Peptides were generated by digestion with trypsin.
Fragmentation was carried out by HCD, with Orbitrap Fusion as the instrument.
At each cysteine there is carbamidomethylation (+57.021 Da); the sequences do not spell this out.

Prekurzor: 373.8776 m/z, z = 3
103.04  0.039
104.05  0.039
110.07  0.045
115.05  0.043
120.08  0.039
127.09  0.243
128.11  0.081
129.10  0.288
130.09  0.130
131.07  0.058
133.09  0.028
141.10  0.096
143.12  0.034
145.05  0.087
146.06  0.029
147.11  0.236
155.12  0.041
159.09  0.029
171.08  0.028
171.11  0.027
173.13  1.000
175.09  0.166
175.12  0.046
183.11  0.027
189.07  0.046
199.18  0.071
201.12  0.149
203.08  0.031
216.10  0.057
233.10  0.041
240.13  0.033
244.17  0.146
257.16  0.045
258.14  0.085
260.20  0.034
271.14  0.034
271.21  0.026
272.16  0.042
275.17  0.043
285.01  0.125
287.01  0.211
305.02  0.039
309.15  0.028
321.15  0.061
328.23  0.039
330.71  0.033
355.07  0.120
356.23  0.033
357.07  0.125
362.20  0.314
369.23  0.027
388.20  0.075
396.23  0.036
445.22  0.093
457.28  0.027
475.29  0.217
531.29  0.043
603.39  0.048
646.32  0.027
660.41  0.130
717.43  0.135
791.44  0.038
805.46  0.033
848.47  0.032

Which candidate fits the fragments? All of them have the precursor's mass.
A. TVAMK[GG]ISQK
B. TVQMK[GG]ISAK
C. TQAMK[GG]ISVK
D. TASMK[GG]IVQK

TVAMK[GG]ISQK, option A. In terms of matched b and y ions, the counts are 8 for A, 6 for B, 1 for C and 3 for D.

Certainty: firm
What each peak is: 147.11 [y1], 275.17 [y2], 362.20 [y3], 475.29 [y4], 717.43 [y5], 848.47 [y6], 201.12 [b2], 272.16 [b3], 129.10 [y1-H2O], 130.09 [y1-NH3], 257.16 [y2-H2O], 258.14 [y2-NH3], 457.28 [y4-H2O], 183.11 [b2-H2O], 173.13 [a2], 244.17 [a3], 143.12 [int(VA-CO)], 171.11 [int(VA)], 175.09 [int(AM-CO)], 203.08 [int(AM)], 216.10 [int(SQ)], 445.22 [int(AMK[GG])], 104.05 [Imm-M]